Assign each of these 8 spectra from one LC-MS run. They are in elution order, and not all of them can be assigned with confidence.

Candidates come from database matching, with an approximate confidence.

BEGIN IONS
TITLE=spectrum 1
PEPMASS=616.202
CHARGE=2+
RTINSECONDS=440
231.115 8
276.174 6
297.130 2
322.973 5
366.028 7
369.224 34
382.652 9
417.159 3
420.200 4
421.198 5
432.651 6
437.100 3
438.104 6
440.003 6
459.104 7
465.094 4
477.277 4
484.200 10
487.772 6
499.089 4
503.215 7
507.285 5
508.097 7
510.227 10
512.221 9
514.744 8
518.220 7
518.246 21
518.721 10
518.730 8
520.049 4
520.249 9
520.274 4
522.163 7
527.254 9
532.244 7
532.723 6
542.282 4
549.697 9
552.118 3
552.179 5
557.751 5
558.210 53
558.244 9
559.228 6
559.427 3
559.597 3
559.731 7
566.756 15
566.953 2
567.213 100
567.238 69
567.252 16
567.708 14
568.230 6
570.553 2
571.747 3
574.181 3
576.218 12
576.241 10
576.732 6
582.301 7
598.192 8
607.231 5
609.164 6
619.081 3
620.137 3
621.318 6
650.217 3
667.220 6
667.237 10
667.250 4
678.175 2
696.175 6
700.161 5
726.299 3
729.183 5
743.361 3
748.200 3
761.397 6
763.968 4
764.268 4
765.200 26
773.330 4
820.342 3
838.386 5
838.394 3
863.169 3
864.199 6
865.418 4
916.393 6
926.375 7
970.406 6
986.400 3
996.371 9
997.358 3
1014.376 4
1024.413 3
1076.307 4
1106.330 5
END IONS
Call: HS[Phospho]C[Carbamidomethyl]SGSS[Phospho]PPR (fairly high) / HSC[Carbamidomethyl]S[Phospho]GSS[Phospho]PPR (very low)
The fragments leave the site open.
Fragment assignments (best match): 369.224 y3, 437.100 a3, 465.094 b3, 518.220 y4-H2O, 552.118 b4, 567.213 prec-H3PO4++, 582.301 y6-H3PO4, 598.192 b6-H3PO4, 678.175 b6-H2O, 696.175 b6, 765.200 b7-H3PO4, 863.169 b7, 996.371 y9-H3PO4, 1076.307 y9-H2O

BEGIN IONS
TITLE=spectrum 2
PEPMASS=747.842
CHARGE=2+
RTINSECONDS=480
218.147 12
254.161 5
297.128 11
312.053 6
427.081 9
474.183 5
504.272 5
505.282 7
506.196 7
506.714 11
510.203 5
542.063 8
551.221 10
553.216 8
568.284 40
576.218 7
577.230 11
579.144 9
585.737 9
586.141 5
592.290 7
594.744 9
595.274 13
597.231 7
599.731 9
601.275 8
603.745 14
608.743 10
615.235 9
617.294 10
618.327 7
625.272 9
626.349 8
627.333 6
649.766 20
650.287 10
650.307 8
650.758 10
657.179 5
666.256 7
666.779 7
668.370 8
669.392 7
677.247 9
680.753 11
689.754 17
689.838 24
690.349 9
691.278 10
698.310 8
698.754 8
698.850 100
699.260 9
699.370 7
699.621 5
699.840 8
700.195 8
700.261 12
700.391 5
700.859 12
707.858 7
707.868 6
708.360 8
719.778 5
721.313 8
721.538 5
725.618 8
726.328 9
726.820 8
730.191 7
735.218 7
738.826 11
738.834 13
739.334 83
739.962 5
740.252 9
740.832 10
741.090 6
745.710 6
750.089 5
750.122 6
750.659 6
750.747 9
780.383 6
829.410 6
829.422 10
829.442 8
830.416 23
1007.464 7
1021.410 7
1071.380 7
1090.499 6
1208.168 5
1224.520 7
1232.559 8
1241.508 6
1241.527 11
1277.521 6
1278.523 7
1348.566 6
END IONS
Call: RPSASS[Phospho]PNNNTAAK (medium) / RPSAS[Phospho]SPNNNTAAK (very low) / RPS[Phospho]ASSPNNNTAAK (very low)
The fragments leave the site open.
Fragment assignments (best match): 218.147 y2, 254.161 b2, 504.272 y5, 553.216 b10++, 568.284 b6-H3PO4, 594.744 b11-H2O++, 603.745 b11++, 618.327 y6, 666.256 b6, 698.850 prec-H3PO4++, 738.834 prec-H2O++, 739.334 prec-NH3++, 829.422 y8, 1007.464 b10-H3PO4, 1241.508 y12, 1277.521 b12, 1278.523 b12 isotope, 1348.566 b13

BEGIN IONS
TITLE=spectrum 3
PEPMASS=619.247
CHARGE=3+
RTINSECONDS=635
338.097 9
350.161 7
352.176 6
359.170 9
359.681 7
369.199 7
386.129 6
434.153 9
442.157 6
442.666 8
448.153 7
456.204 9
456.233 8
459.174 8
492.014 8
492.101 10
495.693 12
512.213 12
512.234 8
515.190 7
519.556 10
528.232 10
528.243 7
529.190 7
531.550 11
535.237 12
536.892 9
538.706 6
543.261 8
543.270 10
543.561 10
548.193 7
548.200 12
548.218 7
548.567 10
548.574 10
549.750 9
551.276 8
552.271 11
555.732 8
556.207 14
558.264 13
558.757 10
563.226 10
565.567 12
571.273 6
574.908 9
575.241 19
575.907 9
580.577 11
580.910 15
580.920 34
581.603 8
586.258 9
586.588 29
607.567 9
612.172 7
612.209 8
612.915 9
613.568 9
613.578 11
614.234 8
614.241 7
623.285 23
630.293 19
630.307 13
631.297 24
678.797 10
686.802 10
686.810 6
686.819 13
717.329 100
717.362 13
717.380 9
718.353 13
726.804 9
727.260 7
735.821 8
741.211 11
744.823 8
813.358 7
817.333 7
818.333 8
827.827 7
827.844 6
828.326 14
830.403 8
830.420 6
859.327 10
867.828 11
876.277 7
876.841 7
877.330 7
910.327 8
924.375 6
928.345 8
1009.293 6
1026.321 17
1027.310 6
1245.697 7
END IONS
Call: NSS[Phospho]DQEGNNISSSSGHR (medium) / NS[Phospho]SDQEGNNISSSSGHR (very low)
The fragments leave the site open.
Fragment assignments (best match): 350.161 y7-H2O++, 352.176 y3-NH3, 359.170 y7++, 369.199 y3, 386.129 b4-H3PO4, 456.233 y4, 543.261 y5, 549.750 y11-NH3++, 558.264 y11++, 586.588 prec-H3PO4+++, 612.172 b5, 613.568 prec-NH3+++, 630.293 y6, 686.810 y13++, 717.329 y7, 735.821 y14-NH3++, 741.211 b6, 827.827 y15++, 828.326 y15++ isotope, 830.403 y8, 928.345 b9-H3PO4, 1009.293 b9-NH3, 1026.321 b9

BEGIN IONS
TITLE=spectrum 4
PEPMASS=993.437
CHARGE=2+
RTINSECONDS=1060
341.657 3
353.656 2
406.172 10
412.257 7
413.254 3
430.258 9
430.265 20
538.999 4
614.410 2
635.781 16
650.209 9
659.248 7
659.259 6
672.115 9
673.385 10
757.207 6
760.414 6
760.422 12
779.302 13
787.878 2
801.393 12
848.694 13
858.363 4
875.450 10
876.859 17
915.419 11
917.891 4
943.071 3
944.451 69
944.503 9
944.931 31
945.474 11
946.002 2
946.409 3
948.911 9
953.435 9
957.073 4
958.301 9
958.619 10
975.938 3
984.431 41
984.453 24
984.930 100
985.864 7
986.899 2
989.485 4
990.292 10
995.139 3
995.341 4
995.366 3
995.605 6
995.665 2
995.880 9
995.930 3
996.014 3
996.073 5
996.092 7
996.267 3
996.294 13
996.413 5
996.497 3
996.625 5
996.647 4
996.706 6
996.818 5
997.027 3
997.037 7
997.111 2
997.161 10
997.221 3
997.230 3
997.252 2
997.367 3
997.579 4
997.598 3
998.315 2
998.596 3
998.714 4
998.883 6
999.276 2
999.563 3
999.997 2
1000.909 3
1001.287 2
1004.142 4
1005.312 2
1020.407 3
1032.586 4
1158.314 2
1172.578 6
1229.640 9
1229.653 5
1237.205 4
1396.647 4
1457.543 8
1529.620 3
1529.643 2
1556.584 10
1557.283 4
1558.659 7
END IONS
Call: ASPSC[Carbamidomethyl]SS[Phospho]PTRDSSGVPVSK (medium)
Fragment assignments: 412.257 y4-H2O, 430.265 y4, 659.248 b7-H3PO4, 673.385 y7, 760.422 y8, 875.450 y9, 876.859 b17++, 944.451 prec-H3PO4++, 948.911 y18-H2O++, 984.431 prec-H2O++, 984.930 prec-NH3++, 1229.653 y12, 1396.647 y13, 1457.543 b14, 1556.584 b15

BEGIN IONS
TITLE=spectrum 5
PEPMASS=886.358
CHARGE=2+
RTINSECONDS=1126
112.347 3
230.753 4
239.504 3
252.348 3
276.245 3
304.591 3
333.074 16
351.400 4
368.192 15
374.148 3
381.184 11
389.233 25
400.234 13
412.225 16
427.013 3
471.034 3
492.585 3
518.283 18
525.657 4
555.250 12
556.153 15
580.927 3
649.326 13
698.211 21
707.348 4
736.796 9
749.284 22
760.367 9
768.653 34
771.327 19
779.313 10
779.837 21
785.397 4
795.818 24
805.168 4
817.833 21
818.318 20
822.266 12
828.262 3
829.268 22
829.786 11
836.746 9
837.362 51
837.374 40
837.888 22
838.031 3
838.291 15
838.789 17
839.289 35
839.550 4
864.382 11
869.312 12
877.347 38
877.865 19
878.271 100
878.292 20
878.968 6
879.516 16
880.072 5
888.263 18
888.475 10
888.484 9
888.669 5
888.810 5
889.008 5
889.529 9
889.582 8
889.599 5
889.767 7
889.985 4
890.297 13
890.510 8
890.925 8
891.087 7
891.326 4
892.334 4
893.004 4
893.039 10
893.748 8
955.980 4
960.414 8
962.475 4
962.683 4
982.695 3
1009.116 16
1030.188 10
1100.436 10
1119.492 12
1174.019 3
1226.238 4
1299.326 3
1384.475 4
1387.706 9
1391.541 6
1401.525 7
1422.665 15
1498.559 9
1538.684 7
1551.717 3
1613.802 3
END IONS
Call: HDKSST[Phospho]EEEMEIEK (low) / HDKSS[Phospho]TEEEMEIEK (very low) / HDKS[Phospho]STEEEMEIEK (very low)
The fragments leave the site open.
Fragment assignments (best match): 381.184 b3, 389.233 y3, 518.283 y4, 555.250 b5, 649.326 y5, 760.367 y6-H2O, 817.833 y13++, 837.374 prec-H3PO4++, 877.347 prec-H2O++, 1119.492 y9-H3PO4, 1391.541 y11

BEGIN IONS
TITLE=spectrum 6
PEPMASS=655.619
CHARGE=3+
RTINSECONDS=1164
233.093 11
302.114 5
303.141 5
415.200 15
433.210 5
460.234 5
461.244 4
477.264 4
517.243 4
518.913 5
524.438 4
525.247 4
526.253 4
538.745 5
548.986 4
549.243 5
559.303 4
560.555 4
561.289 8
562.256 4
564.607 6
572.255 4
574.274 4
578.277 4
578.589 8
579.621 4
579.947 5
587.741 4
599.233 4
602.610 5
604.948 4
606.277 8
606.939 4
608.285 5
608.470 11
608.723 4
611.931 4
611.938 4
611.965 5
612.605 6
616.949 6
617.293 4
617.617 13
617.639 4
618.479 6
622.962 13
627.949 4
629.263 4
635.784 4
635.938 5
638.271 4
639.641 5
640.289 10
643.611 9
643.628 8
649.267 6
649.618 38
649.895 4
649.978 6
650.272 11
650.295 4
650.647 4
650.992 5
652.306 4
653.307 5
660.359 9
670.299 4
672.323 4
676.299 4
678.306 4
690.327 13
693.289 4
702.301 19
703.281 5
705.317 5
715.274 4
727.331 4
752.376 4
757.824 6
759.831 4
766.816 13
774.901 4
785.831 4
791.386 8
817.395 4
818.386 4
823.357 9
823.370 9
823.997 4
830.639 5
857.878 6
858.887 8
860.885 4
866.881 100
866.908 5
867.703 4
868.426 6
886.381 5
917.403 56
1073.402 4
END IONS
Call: MTSLETKTS[Phospho]DTETEPSK (fairly high)
Fragment assignments: 233.093 b2, 302.114 b3-H2O, 415.200 b4-H2O, 433.210 b4, 460.234 y4, 538.745 b10-H3PO4++, 549.243 y14+++, 561.289 y5, 562.256 b5, 587.741 b10++, 611.938 y16+++, 622.962 prec-H3PO4+++, 629.263 b11-H2O++, 638.271 b11++, 649.618 prec-H2O+++, 653.307 y12-H3PO4++, 672.323 y6-H2O, 690.327 y6, 693.289 y12-H2O++, 702.301 y12++, 757.824 y13-H2O++, 766.816 y13++, 791.386 b7, 823.370 y14++, 857.878 y15-H2O++, 860.885 b16-H3PO4++, 866.881 y15++, 868.426 y16-H3PO4++, 917.403 y16++, 1073.402 y9

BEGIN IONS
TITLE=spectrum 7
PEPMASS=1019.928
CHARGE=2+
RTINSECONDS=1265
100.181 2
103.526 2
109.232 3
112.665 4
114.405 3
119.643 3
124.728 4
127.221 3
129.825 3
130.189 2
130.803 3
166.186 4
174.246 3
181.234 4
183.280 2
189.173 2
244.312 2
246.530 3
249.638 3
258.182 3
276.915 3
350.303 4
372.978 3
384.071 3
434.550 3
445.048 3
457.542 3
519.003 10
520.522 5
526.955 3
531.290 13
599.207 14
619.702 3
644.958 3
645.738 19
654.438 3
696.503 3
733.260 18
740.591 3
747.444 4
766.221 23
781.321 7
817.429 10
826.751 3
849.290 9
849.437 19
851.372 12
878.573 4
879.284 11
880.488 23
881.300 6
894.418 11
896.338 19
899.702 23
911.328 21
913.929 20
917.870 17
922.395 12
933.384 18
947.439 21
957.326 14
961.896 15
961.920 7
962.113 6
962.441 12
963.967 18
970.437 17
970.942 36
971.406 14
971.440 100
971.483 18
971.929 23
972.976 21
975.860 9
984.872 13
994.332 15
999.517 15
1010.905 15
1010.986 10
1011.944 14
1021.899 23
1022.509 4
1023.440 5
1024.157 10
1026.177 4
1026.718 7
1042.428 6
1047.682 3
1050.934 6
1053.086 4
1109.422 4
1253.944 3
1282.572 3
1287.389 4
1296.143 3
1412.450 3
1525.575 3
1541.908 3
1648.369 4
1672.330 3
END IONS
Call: S[Phospho]SSTRS[Phospho]IDTQTPSVQER (very low) / S[Phospho]SS[Phospho]TRSIDTQTPSVQER (very low) / S[Phospho]S[Phospho]STRSIDTQTPSVQER (very low) / S[Phospho]SST[Phospho]RSIDTQTPSVQER (very low)
The fragments leave the site open.
Fragment assignments (best match): 531.290 y4, 766.221 b6, 781.321 b7-H3PO4, 970.942 prec-H3PO4++, 994.332 b8

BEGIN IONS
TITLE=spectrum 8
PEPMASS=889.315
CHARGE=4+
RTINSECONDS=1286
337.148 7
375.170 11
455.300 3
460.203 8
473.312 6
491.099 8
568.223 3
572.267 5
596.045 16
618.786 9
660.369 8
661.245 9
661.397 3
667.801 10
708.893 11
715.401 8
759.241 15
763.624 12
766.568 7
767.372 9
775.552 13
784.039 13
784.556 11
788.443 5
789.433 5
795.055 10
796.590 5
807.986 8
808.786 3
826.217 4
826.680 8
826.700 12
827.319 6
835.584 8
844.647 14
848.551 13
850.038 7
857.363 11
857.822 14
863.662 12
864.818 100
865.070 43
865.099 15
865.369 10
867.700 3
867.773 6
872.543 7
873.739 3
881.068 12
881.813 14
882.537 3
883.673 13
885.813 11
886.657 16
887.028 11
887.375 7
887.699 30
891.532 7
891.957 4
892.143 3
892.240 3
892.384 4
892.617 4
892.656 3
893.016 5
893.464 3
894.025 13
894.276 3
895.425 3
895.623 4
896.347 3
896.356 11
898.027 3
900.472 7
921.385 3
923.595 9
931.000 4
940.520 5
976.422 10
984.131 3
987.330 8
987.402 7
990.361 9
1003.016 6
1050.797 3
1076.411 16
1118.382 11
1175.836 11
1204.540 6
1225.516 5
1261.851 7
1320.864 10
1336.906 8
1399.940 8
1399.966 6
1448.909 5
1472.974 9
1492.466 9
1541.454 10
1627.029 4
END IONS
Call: Y[Phospho]C[Carbamidomethyl]SEHS[Phospho]VNEHEDGDGDDDEGDDEEWKPTK (medium) / YC[Carbamidomethyl]S[Phospho]EHS[Phospho]VNEHEDGDGDDDEGDDEEWKPTK (very low) / Y[Phospho]C[Carbamidomethyl]S[Phospho]EHSVNEHEDGDGDDDEGDDEEWKPTK (very low)
The fragments leave the site open.
Fragment assignments (best match): 455.300 y4-H2O, 473.312 y4, 491.099 b3, 763.624 y20+++, 788.443 y6, 826.217 b6-H3PO4, 844.647 y22+++, 864.818 prec-H3PO4++++, 865.070 prec-H3PO4++++ isotope, 1076.411 y19++, 1175.836 b19++, 1204.540 y10, 1261.851 b21++, 1492.466 b25-H3PO4++, 1541.454 b25++

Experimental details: Species sampled: Homo sapiens. Conditions of this sample: strain: HEK293T; material: cell lysate; extract: TiO2 phosphopeptide enrichment; genotype: GFP only (control). Cleavage enzyme: trypsin.